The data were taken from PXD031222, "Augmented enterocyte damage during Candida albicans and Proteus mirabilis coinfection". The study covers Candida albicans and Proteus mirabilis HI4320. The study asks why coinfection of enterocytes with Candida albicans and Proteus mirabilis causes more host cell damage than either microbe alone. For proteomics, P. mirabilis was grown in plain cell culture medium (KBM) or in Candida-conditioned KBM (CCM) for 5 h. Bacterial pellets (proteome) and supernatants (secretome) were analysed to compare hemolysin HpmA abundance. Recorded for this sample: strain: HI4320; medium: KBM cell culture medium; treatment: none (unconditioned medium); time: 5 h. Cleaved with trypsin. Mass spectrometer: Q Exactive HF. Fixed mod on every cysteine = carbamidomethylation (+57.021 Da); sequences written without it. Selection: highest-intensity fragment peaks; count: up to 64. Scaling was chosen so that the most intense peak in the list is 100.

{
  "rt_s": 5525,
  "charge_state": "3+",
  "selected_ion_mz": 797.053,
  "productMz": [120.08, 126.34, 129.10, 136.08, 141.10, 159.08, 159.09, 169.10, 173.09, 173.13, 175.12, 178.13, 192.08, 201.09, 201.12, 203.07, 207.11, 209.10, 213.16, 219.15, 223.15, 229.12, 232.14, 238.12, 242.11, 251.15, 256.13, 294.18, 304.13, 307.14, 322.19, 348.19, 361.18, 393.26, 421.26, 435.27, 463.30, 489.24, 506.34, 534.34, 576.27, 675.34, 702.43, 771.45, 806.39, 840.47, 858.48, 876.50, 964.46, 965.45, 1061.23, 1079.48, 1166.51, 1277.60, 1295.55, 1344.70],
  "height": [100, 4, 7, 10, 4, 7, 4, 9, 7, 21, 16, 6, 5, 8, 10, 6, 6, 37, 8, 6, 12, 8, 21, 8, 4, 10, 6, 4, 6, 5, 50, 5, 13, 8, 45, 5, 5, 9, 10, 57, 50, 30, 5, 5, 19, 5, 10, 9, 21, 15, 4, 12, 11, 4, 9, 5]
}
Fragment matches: 175.12 (y1); 232.14 (y2); 361.18 (y3); 489.24 (y4); 576.27 (y5); 675.34 (y6); 806.39 (y7); 964.46 (y9); 1079.48 (y10); 1166.51 (y11); 1295.55 (y12); 209.10 (b2); 322.19 (b3); 421.26 (b4); 534.34 (b5); 702.43 (b7); 876.50 (b9); 771.45 (b8-18); 858.48 (b9-18); 393.26 (a4); 506.34 (a5); 141.10 (int. PA-28); 159.08 (int. AS); 169.10 (int. PA); 173.09 (int. AE-28); 201.09 (int. AE); 203.07 (int. SD); 213.16 (int. LV); 223.15 (int. HL-28); 238.12 (int. PAS-18); 251.15 (int. HL); 256.13 (int. PAS); 463.30 (int. HLVL); 120.08 (F immonium)
Peptide call: AHLVLPASSFAESDGTMVSQEGR
Reliability: very high, 99%
Close rivals: none found
Elemental formula: C101H161N29O36S; Backbone bonds with an ion: 17 of 22; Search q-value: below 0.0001; Protein's organism: Proteus mirabilis